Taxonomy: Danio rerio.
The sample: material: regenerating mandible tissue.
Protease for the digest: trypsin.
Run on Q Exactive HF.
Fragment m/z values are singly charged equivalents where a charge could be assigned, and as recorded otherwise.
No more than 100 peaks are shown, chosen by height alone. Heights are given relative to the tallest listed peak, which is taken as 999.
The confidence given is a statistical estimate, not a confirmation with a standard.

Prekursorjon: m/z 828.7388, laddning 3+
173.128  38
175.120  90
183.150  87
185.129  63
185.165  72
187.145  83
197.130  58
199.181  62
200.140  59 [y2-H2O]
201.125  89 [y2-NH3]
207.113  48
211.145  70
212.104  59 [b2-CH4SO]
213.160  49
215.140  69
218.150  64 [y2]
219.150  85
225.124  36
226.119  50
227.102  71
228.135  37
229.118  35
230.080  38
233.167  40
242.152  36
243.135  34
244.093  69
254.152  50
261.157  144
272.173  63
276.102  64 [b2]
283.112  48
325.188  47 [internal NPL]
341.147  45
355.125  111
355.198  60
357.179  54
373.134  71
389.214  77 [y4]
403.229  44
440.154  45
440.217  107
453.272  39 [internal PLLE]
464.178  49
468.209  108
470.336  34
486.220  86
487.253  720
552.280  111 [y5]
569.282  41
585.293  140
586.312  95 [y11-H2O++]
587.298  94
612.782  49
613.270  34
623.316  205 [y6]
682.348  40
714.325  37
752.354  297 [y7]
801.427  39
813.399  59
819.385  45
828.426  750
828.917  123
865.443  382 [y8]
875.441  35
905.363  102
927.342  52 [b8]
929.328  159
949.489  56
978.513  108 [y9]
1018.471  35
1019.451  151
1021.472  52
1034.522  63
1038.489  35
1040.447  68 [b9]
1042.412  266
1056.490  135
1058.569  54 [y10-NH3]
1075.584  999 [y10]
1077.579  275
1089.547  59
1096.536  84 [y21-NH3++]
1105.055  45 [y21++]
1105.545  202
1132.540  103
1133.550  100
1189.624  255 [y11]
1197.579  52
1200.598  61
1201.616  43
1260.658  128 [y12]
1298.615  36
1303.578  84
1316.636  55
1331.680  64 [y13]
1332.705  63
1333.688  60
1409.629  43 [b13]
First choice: M[Oxidation]QGSLEDQIIAANPLLEAYGNAK, carrying a sodium ion in place of a proton (+21.982 Da) at an undetermined site (confidence 0.90)
Neutral mass: 2483.195 Da